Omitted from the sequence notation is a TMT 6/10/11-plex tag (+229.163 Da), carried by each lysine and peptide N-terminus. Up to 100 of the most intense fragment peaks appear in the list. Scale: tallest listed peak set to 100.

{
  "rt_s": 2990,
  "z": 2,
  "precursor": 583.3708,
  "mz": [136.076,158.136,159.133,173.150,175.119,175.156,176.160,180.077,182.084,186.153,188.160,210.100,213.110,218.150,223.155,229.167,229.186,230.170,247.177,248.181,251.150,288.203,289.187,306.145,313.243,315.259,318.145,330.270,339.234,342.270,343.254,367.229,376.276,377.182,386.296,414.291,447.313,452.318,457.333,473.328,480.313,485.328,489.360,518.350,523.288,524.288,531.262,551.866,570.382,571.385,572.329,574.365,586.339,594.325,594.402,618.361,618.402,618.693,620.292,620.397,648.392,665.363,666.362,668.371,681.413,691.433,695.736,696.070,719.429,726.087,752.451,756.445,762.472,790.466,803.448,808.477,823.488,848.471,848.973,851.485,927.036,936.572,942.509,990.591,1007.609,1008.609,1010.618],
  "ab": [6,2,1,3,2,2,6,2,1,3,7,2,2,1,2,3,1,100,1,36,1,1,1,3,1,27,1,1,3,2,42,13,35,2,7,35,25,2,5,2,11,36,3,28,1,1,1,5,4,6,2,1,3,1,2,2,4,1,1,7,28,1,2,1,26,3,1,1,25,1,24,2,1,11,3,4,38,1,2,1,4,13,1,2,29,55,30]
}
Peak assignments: y1+ = 376.28, y2+ = 447.31, y3+ = 518.35, y4+ = 681.41, y5+ = 752.45, y6+ = 823.49, b1+ = 343.25, b2+ = 414.29, b3+ = 485.33, b4+ = 648.39, b5+ = 719.43, b6+ = 790.47, a1+ = 315.26, a2+ = 386.30, a3+ = 457.33, a4+ = 620.40, a5+ = 691.43, a6+ = 762.47, parent-H2O++ = 574.37, internal AAY = 306.15, internal AAYA = 377.18, imm(Y) = 136.08, intact tag = 230.17
Proposed peptides:
  LAAYAAK: 99%
PTMs: only the fixed ones
Chemical formula: C49[13C]8H94N10[15N]2O13
Theoretical neutral mass: 1164.7272 Da
Precursor error: -0.2 ppm
Share of listed intensity explained: 63%
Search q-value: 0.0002
From protein: Probable elongation factor 1-delta (eEF1delta, Q9VL18)
Species: Drosophila melanogaster
Order taken from the database: none

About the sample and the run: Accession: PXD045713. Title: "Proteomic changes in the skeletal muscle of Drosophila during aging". Sample organism: Drosophila melanogaster. Conditions of this sample: run type: fraction series; strain: w1118; material: thorax (skeletal muscle), male; mixed conditions: age 1 week and 8 weeks; fraction: 9. Enzyme used for proteolysis: trypsin. The measurements used Orbitrap Fusion as the mass spectrometer and HCD for fragmentation.